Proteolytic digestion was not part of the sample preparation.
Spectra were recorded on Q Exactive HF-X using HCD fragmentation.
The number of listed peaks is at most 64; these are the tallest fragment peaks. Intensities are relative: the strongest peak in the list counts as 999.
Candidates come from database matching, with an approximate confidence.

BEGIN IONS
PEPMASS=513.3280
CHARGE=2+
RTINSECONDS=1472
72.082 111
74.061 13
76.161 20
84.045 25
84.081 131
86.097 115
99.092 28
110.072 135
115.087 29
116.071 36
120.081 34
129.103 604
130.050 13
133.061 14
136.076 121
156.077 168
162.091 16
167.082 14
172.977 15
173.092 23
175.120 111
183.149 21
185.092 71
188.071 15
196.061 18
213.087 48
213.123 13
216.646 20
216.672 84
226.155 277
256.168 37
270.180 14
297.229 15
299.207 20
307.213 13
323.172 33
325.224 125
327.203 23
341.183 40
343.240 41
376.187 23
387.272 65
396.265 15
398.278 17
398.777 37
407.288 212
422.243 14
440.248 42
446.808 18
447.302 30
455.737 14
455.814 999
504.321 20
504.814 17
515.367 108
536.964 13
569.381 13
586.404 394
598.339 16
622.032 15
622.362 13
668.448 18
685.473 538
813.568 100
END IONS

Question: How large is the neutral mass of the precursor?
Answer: Neutral mass: 1024.641 Da; formula: (m/z − 1.00728) × 2.

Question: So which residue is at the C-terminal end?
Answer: Arginine (R)

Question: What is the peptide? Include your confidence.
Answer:
#1 DPKVAKVLR - secure

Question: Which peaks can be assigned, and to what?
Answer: 72.082 (imm(V)), 84.081 (imm(K-NH3)), 86.097 (imm(L/I)), 175.120 (y1), 185.092 (a2), 213.087 (b2), 226.155 (PK internal), 299.207 (KVA internal), 323.172 (b3-H2O), 325.224 (PKV internal), 341.183 (b3), 343.240 (y6^2+), 387.272 (y3), 396.265 (PKVA internal), 398.278 (VAKV internal), 398.777 (y7-NH3^2+), 407.288 (y7^2+), 422.243 (b4-H2O), 440.248 (b4), 447.302 (y8-NH3^2+), 455.814 (y8^2+), 504.321 (p-H2O^2+), 504.814 (p-NH3^2+), 515.367 (y4), 569.381 (y5-NH3), 586.404 (y5), 622.362 (b6-NH3), 668.448 (y6-NH3), 685.473 (y6), 813.568 (y7)

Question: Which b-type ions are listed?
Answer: b2, b3 and b4.

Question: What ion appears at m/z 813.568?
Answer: The ion at m/z 813.568 is y7, corresponding to the last 7 residues (KVAKVLR), charge 1+.

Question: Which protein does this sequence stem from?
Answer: Uncharacterized protein (HERILL_LOCUS6160, A0A7R8UMF6), residues 21 to 29.